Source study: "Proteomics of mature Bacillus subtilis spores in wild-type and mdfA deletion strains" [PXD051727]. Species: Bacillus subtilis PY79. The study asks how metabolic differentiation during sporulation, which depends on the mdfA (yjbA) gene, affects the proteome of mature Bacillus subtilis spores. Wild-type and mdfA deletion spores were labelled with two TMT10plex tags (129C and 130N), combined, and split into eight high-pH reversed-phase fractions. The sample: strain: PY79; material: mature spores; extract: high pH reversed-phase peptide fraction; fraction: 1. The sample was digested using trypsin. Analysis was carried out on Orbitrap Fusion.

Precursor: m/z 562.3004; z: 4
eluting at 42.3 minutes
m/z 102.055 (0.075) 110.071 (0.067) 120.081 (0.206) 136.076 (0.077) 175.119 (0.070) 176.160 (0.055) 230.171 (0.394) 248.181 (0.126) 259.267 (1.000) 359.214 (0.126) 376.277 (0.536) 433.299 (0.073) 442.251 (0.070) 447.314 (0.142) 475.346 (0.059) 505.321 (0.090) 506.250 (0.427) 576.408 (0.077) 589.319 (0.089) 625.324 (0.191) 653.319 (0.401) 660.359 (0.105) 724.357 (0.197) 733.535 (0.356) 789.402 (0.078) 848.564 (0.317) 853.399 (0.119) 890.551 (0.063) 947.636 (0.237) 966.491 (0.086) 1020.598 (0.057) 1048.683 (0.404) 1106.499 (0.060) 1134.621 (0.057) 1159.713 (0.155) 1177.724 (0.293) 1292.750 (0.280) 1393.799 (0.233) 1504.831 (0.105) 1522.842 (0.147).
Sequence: (+229.16)-EM(+15.99)FAETDETVN(+0.98)K(+229.16)K(+229.16)
P(correct): 0.99
Next best: none
Modified residues: a TMT 6/10/11-plex tag on the N-terminus, oxidation on M2, deamidation on N11, a TMT 6/10/11-plex tag on K12 and a TMT 6/10/11-plex tag on K13
Elemental formula: C89[13C]12H163N18[15N]3O33S
Theoretical neutral mass: 2245.1757 Da
Intensity explained: 72%
Organism: Bacillus subtilis
Precursor neutral mass: 2245.172 Da
Interpreted peaks: 376.277 = y1, 733.535 = y2, 848.564 = y3, 947.636 = y4, 1048.683 = y5, 1177.724 = y6, 1292.750 = y7, 1393.799 = y8, 1522.842 = y9, 359.214 = b1, 506.250 = b2, 653.319 = b3, 724.357 = b4, 853.399 = b5, 1159.713 = y6-H2O, 1504.831 = y9-H2O, 442.251 = b2-CH4SO, 589.319 = b3-CH4SO, 660.359 = b4-CH4SO, 789.402 = b5-CH4SO, 625.324 = a3, 102.055 = imm(E), 120.081 = imm(F), 230.171 = tag ion